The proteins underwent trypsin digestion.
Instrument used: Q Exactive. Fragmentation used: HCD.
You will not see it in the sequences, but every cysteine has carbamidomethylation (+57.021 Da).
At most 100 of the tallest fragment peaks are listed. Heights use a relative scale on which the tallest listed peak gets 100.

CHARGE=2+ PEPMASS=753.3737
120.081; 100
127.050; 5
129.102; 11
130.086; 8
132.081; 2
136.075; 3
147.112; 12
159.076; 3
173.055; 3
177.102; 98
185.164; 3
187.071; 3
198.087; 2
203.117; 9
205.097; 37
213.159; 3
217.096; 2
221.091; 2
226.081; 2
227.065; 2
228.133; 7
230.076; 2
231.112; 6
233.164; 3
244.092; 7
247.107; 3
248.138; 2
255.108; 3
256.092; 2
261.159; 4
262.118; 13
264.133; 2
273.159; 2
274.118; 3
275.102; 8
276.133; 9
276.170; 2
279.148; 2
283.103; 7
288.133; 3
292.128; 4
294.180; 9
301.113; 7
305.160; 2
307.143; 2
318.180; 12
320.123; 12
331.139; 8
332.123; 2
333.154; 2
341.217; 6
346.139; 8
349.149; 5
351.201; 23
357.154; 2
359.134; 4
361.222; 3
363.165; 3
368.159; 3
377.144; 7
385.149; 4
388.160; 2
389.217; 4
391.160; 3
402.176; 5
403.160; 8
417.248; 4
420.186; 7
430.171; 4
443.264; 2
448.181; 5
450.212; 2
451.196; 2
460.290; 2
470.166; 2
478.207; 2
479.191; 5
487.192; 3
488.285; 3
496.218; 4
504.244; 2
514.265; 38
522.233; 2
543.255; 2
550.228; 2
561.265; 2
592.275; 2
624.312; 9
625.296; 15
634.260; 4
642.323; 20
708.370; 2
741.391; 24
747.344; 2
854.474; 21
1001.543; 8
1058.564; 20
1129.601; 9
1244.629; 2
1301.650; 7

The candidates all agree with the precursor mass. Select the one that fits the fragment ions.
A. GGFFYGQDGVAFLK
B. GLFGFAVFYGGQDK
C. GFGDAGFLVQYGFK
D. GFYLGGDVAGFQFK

Answer: C, GFGDAGFLVQYGFK. Series b and y, matched ions: 3 for A, 4 for B, 16 for C and 5 for D.

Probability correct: 0.99
Peak identities:
y1: 147.112
y2: 294.180
y3: 351.201
y4: 514.265
y5: 642.323
y6: 741.391
y7: 854.474
y8: 1001.543
y9: 1058.564
y10: 1129.601
y11: 1244.629
y12: 1301.650
b2: 205.097
b3: 262.118
b4: 377.144
b5: 448.181
y1-H2O: 129.102
y1-NH3: 130.086
y2-H2O: 276.170
y5-NH3: 625.296
b4-H2O: 359.134
b5-H2O: 430.171
b6-H2O: 487.192
b7-H2O: 634.260
b8-H2O: 747.344
a2: 177.102
a4: 349.149
a5: 420.186
int(DA-CO): 159.076
int(GD): 173.055
int(LV-CO): 185.164
int(DA): 187.071
int(LV): 213.159
int(YG): 221.091
int(VQ): 228.133
int(FL-CO): 233.164
int(GDA): 244.092
int(FL): 261.159
int(QY-CO): 264.133
int(AGF): 276.133
int(QY): 292.128
int(GDAG): 301.113
int(GFL): 318.180
int(FGD): 320.123
int(LVQ): 341.217
int(YGF): 368.159
int(AGFL): 389.217
int(FGDA): 391.160
int(GFLV): 417.248
int(FLVQ): 488.285
int(QYGF): 496.218
imm(F): 120.081
imm(Y): 136.075